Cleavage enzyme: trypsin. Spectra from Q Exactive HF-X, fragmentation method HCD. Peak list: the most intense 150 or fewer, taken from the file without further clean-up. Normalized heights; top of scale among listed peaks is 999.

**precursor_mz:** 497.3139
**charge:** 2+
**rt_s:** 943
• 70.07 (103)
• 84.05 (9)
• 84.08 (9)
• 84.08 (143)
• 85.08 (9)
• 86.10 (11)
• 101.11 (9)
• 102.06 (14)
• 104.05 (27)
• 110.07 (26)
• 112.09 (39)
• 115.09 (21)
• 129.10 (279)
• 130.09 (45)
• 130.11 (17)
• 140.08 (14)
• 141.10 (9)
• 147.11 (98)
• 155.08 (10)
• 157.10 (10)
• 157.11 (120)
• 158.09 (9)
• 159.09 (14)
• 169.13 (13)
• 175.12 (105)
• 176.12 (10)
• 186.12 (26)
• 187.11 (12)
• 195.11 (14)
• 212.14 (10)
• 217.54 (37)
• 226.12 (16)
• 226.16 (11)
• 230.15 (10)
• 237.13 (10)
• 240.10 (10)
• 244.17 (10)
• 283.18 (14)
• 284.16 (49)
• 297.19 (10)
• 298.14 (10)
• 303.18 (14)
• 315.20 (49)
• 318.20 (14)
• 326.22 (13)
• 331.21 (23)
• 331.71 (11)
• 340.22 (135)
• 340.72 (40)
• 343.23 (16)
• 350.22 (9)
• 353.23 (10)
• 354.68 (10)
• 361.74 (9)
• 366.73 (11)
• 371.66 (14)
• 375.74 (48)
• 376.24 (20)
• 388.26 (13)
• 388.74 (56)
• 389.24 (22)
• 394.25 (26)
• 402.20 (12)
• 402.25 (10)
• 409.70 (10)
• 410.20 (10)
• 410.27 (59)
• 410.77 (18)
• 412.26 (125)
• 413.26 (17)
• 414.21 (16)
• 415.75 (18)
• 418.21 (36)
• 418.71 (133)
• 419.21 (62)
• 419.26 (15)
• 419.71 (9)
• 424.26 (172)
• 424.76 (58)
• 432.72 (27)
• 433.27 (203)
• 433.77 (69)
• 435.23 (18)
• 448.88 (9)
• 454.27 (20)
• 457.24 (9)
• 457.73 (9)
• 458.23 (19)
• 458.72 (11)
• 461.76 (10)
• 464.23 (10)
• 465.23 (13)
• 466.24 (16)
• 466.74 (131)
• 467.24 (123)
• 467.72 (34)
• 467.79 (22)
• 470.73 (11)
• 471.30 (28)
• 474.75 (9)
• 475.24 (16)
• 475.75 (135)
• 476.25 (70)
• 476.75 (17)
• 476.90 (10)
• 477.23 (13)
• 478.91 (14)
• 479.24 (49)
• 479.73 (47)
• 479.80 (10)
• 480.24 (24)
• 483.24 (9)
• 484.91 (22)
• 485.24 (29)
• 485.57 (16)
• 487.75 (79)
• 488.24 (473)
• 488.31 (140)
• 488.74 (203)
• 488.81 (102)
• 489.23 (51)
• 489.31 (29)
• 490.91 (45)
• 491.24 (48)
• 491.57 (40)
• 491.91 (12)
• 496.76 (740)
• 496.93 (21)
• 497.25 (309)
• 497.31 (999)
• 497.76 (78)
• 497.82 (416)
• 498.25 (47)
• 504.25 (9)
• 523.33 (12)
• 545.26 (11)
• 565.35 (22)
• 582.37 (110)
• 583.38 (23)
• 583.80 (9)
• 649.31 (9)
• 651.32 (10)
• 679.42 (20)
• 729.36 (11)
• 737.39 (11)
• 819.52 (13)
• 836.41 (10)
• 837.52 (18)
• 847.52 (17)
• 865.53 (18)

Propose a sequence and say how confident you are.
  RPVTKPPAK, probability 99%

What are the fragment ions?
| m/z | ion |
|---|---|
| 497.31 | precursor++ |
| 129.10 | y1-H2O+ |
| 424.26 | b8++ |
| 84.08 | Imm-K-NH3 |
| 488.31 | precursor-H2O++ |
| 340.22 | b6++ |
| 412.26 | y4+ |
| 582.37 | b5+ |
| 70.07 | Imm-P |
| 488.81 | precursor-H2O++ iso1 |
| 147.11 | y1+ |
| 424.76 | b8++ iso1 |
| 388.74 | b7++ |
| 315.20 | y3+ |
| 130.09 | y1-NH3+ |
| 340.72 | b6++ iso1 |
| 112.09 | Imm-R-NH3 |
| 394.25 | y4-H2O+ |
| 583.38 | b5+ iso1 |
| 331.21 | b6-H2O++ |
| 565.35 | b5-NH3+ |
| 389.24 | b7++ iso1 |
| 679.42 | b6+ |
| 454.27 | b4+ |
| 415.75 | b8-NH3++ |
| 837.52 | y8+ |
| 847.52 | b8+ |
| 413.26 | y4+ iso1 |
| 130.11 | y1-H2O+ iso1 |
| 419.26 | y8++ |
| 283.18 | b5-NH3++ |
| 819.52 | y8-H2O+ |
| 523.33 | y5-NH3+ |
| 331.71 | b6-NH3++ |
| 237.13 | b2-NH3+ |
| 353.23 | b3+ |
| 297.19 | y3-H2O+ |
| 101.11 | Imm-K |
| 85.08 | Imm-K-NH3 iso1 |
| 361.74 | y7-H2O++ |

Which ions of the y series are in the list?
y1, y3, y4 and y8.

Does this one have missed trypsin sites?
No.

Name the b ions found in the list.
b3, b4, b5, b6, b7 and b8.

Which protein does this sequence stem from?
HECT domain E3 ubiquitin protein ligase 4 (Hectd4, E9Q2E4), residues 3772 to 3780.